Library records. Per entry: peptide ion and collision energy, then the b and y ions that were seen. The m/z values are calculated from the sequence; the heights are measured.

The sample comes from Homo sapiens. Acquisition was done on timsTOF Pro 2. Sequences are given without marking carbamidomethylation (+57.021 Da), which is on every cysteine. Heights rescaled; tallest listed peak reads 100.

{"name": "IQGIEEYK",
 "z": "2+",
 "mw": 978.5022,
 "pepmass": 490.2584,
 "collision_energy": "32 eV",
 "moz": [866.425, 738.367, 681.345, 568.261, 439.219, 310.176],
 "intensity": [26, 100, 58, 22, 30, 56],
 "ann": ["y7", "y6", "y5", "y4", "y3", "y2"]}

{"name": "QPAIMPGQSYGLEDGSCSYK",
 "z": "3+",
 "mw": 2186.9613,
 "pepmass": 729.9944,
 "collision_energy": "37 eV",
 "moz": [1365.563, 1278.531, 1130.530, 1115.467, 1073.508, 1058.446, 945.362, 910.445, 824.351, 823.413, 816.319, 701.292, 695.354, 638.333, 541.280, 410.240, 397.208],
 "intensity": [50, 29, 27, 9, 35, 22, 22, 32, 52, 20, 47, 56, 65, 88, 60, 85, 100],
 "ann": ["y12", "y11", "b11", "y10", "b10", "y9", "y8", "b9", "y15²⁺", "b8", "y7", "y6", "b7", "b6", "b5", "b4", "y3"]}

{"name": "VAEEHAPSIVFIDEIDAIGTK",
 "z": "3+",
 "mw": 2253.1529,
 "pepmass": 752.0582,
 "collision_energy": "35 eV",
 "moz": [1408.711, 1320.705, 1221.636, 1180.600, 1074.568, 1033.531, 961.484, 934.463, 918.954, 846.457, 821.379, 769.380, 734.347, 717.414, 717.398, 704.859, 660.856, 637.294, 611.322, 604.330, 590.803, 566.257, 537.787, 517.269, 489.303, 467.735, 418.266, 411.193, 305.182, 300.155, 248.160],
 "intensity": [3, 10, 19, 39, 33, 47, 100, 27, 16, 3, 32, 35, 16, 25, 59, 25, 23, 53, 19, 37, 30, 33, 18, 25, 42, 82, 21, 24, 18, 18, 26],
 "ann": ["b13", "y12", "y11", "b11", "y10", "b10", "y9", "b9", "b17²⁺", "y8", "b8", "b14²⁺", "b7", "y7", "y13²⁺", "b13²⁺", "y12²⁺", "b6", "y11²⁺", "y6", "b11²⁺", "b5", "y10²⁺", "b10²⁺", "y5", "b9²⁺", "y4", "b8²⁺", "y3", "b3", "y2"]}

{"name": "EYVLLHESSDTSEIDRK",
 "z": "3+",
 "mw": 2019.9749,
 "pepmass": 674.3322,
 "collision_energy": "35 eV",
 "moz": [1050.506, 963.474, 884.451, 864.942, 848.447, 815.408, 758.866, 747.400, 702.323, 660.367, 531.325, 505.266, 418.241, 392.182, 303.214],
 "intensity": [41, 52, 24, 95, 17, 49, 93, 100, 66, 24, 54, 84, 58, 48, 91],
 "ann": ["y9", "y8", "b7", "y15²⁺", "y7", "y14²⁺", "y13²⁺", "y6", "y12²⁺", "y5", "y4", "b4", "y3", "b3", "y2"]}

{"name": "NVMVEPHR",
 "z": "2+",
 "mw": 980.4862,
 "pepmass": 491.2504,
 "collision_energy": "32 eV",
 "moz": [867.451, 768.382, 637.342, 538.273, 409.231, 345.159, 312.178],
 "intensity": [32, 36, 100, 48, 62, 30, 37],
 "ann": ["y7", "y6", "y5", "y4", "y3", "b3", "y2"]}